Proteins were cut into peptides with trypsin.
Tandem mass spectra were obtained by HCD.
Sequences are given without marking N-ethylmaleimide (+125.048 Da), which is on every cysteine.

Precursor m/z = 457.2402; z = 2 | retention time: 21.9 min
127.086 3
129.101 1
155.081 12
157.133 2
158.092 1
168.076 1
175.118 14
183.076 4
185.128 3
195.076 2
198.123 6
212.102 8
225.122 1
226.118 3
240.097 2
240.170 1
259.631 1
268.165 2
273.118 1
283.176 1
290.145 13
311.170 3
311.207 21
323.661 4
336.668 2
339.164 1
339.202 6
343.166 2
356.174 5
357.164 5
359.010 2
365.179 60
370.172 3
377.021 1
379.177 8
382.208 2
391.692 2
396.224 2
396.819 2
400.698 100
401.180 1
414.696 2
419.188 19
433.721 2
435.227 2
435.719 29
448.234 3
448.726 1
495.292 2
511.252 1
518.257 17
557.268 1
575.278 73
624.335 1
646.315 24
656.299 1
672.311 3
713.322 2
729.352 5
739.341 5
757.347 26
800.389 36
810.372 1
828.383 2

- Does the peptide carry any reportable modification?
  Yes, the following: dehydration on T3.

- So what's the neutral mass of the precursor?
  912.466 Da, where the mass equals 2 times (m/z − 1.00728).

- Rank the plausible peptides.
  LAT[Dehydrated]AGVEDR
Probability: 90%
Other possibilities: n/a

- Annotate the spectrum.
  m/z 127.086: int AT[Dehydrated]-CO
m/z 155.081: int AT[Dehydrated]
m/z 157.133: a2
m/z 158.092: y1-NH3
m/z 175.118: y1
m/z 185.128: b2
m/z 212.102: int T[Dehydrated]AG
m/z 226.118: int AT[Dehydrated]A
m/z 240.170: a3
m/z 259.631: y4 2+
m/z 268.165: b3
m/z 273.118: y2-NH3
m/z 290.145: y2
m/z 311.170: int T[Dehydrated]AGV
m/z 311.207: a4
m/z 323.661: y6 2+
m/z 339.202: b4
m/z 356.174: y7-H2O 2+
m/z 365.179: y7 2+
m/z 391.692: y8-H2O 2+
m/z 396.224: b5
m/z 400.698: y8 2+
m/z 401.180: y3-H2O
m/z 419.188: y3
m/z 448.234: p-H2O 2+
m/z 448.726: p-NH3 2+
m/z 495.292: b6
m/z 518.257: y4
m/z 557.268: y5-H2O
m/z 575.278: y5
m/z 624.335: b7
m/z 646.315: y6
m/z 729.352: y7
m/z 800.389: y8

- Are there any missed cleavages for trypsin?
  No.

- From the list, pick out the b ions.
  b2, b3, b4, b5, b6 and b7.

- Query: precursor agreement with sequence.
  The theoretical value, m/z 457.2405, yields a relative error of -0.7 ppm.